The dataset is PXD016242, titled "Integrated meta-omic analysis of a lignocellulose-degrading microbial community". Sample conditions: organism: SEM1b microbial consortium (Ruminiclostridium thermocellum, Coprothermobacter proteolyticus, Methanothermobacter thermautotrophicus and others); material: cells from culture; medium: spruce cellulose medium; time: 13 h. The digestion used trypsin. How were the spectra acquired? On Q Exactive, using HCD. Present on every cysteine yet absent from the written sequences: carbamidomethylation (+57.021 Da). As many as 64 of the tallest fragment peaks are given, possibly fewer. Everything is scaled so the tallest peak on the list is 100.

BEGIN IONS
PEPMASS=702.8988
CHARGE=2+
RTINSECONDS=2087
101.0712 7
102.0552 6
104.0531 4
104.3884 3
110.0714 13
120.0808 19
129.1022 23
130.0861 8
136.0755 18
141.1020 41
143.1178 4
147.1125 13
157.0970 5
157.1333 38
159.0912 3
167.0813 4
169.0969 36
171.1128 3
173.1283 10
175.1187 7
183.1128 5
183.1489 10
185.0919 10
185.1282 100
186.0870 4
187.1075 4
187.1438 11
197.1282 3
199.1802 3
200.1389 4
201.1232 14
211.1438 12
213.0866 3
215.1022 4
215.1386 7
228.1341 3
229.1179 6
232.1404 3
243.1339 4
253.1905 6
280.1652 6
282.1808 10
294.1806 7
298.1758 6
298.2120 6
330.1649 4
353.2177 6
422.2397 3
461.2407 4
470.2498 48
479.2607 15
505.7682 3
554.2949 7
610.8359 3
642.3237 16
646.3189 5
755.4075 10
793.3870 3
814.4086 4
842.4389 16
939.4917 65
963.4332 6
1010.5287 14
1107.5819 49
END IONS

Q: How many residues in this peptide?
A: Length: 13 residues.

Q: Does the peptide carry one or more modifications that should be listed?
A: None.

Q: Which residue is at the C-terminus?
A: It is lysine (K).

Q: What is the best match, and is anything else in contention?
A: IALPAPSLYGQFK
Confidence: confident
Close rivals: n/a

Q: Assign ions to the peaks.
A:
ion	m/z
y1+	147.1125
y2+	294.1806
y3+	422.2397
y4+	479.2607
y5+	642.3237
y6+	755.4075
y7+	842.4389
y8+	939.4917
y8++	470.2498
y9+	1010.5287
y9++	505.7682
y10+	1107.5819
y10++	554.2949
y11++	610.8359
b2+	185.1282
b3+	298.2120
y1-H2O+	129.1022
y1-NH3+	130.0861
y8-H2O++	461.2407
a2+	157.1333
PA-CO internal	141.1020
PS-CO internal	157.0970
PS-H2O internal	167.0813
PA internal	169.0969
SL-CO internal	173.1283
SL-H2O internal	183.1128
LP-CO internal	183.1489
PS internal	185.0919
GQ internal	186.0870
SL internal	201.1232
LP internal	211.1438
PSL-H2O internal	280.1652
ALP internal	282.1808
PSL internal	298.1758
ALPA internal	353.2177
PSLYGQ internal	646.3189
immonium Q	101.0712
immonium F	120.0808
immonium Y	136.0755

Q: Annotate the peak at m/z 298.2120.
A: You are looking at b3+ at m/z 298.2120, which corresponds to the first 3 residues (IAL), charge 1+.

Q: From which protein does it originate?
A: Ferredoxin 2 (napF, B5Y6Z7, Coprothermobacter proteolyticus), residues 80 to 92.